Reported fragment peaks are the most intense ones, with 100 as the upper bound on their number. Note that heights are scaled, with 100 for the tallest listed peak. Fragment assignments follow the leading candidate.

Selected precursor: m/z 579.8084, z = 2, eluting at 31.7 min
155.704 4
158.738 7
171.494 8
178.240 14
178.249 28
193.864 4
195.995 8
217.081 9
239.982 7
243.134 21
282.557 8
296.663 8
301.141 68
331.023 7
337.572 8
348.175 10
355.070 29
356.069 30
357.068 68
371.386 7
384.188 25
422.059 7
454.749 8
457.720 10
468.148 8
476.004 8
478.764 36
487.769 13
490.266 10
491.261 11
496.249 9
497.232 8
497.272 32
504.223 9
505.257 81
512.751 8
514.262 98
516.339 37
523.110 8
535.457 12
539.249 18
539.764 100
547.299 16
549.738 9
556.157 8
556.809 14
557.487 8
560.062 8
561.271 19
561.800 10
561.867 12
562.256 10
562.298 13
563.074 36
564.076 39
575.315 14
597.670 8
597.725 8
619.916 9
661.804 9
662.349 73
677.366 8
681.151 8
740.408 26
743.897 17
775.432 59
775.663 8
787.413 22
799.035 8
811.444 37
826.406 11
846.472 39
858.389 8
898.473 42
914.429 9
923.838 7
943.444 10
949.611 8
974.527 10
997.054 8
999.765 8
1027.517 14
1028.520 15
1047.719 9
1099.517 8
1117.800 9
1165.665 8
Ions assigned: {"b10^2": 514.262, "b10-H2O^2": 505.257, "y6": 662.349, "y7": 775.432, "b9": 898.473, "y8": 846.472, "b8": 811.444, "y9-H2O^2": 478.764, "b5": 497.272, "b7": 740.408, "b4": 384.188, "y2-H2O": 243.134, "b10 iso1": 1028.520, "b10": 1027.517, "y5": 575.315, "y9^2": 487.769, "y9": 974.527, "y3": 348.175}
ID: SPQAISRASEL
Assignment confidence: secure
Calculated mass: 1157.6041 Da
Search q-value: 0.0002
Taxon: Homo sapiens

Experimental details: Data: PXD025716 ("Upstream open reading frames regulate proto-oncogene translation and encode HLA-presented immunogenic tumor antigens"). Sample species: Homo sapiens. Recorded for this sample: material: CD34-enriched hematopoietic progenitor cells from mobilized blood; clinical group: benign (no hematological malignancy); extract: HLA class I peptides (W6/32 immunoaffinity); method: nano-LC-MS/MS, Orbitrap Fusion Lumos, CID, positive. Measurement was carried out with no protease digestion. Spectra were acquired by CID fragmentation.